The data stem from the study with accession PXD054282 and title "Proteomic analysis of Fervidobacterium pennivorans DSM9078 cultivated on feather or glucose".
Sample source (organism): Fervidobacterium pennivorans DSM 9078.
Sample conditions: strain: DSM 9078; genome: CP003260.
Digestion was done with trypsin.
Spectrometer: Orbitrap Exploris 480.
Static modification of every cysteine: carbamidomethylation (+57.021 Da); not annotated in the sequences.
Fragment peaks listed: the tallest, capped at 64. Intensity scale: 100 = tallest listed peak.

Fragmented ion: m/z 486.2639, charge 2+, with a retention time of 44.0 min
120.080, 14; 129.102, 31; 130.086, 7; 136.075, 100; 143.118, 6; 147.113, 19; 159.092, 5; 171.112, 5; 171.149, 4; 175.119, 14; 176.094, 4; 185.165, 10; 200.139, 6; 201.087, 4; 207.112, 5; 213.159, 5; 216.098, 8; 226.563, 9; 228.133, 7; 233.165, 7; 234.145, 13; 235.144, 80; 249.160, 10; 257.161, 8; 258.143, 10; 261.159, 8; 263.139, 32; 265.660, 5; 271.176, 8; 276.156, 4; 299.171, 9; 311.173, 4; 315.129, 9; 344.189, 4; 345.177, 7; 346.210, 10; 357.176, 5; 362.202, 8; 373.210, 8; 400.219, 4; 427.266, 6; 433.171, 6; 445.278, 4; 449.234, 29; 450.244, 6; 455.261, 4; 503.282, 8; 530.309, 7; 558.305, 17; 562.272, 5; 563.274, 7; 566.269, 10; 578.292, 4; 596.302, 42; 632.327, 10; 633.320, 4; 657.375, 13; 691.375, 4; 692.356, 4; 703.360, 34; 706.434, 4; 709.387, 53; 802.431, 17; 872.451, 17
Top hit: VYIFSQSK
Assignment confidence: 99%
Modifications: none | Theoretical neutral mass: 970.5124 Da | Explained intensity: 59% | Bonds covered: 7 of 7 | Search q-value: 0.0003 | Protein match: Polymerase/histidinol phosphatase N-terminal domain-containing protein (Ferpe_0423, H9UAM0) | Residues: 293-300 | Precursor neutral mass: 970.513 Da
Peak labels: 147.11 y1, 234.15 y2, 362.20 y3, 449.23 y4, 596.30 y5, 709.39 y6, 872.45 y7, 263.14 b2, 129.10 y1-H2O, 130.09 y1-NH3, 344.19 y3-H2O, 345.18 y3-NH3, 578.29 y5-H2O, 691.38 y6-H2O, 692.36 y6-NH3, 235.14 a2, 216.10 int SQ, 233.17 int IF-CO, 261.16 int IF, 120.08 Imm-F, 136.08 Imm-Y
Probably co-isolated: MKAGGIVVAENLEK [z=3] - 276.16 y2, 503.28 y4, 558.31 b6, 632.33 y5, 657.38 b7, 703.36 y6, 802.43 y7